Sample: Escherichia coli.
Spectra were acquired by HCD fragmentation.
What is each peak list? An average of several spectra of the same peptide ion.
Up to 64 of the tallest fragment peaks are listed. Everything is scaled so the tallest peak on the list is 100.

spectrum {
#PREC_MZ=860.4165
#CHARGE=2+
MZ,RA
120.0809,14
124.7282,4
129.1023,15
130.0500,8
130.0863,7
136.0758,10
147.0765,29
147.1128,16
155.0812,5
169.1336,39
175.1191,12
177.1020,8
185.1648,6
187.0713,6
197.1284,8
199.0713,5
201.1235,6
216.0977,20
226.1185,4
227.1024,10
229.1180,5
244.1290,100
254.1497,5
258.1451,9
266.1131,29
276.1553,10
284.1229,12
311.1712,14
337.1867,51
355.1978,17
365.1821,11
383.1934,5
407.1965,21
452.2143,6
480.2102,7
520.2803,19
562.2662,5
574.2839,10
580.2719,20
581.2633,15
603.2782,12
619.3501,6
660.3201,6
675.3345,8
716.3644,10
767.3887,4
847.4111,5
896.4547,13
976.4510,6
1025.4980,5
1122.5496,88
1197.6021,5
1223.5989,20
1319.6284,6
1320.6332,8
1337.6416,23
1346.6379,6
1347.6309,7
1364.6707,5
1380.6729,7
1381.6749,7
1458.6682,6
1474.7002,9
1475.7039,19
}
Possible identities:
- EGPVNTPEGGYVIMEK, confident, 99%
PTMs: none
Molecular formula: C75H118N18O26S
Residues whose order the peaks leave open: E1-G2, G9-Y11
Ions assigned: {"147.1128": "y1", "276.1553": "y2", "407.1965": "y3", "520.2803": "y4", "619.3501": "y5", "896.4547": "y8", "1025.4980": "y9", "1122.5496": "y10", "1223.5989": "y11", "1337.6416": "y12", "767.3887": "y14(2+)", "187.0713": "b2", "284.1229": "b3", "383.1934": "b4", "129.1023": "y1-H2O", "130.0863": "y1-NH3", "258.1451": "y2-H2O", "1319.6284": "y12-H2O", "660.3201": "y12-H2O(2+)", "266.1131": "b3-H2O", "365.1821": "b4-H2O", "480.2102": "b5-NH3", "580.2719": "b6-H2O", "355.1978": "a4", "155.0812": "int. GP", "169.1336": "int. PV-CO", "197.1284": "int. PV", "216.0977": "int. NT", "227.1024": "int. PE", "254.1497": "int. GPV", "311.1712": "int. PVN", "603.2782": "int. PEGGYV", "136.0758": "immonium Y", "1320.6332": "y12-H2O 13C"}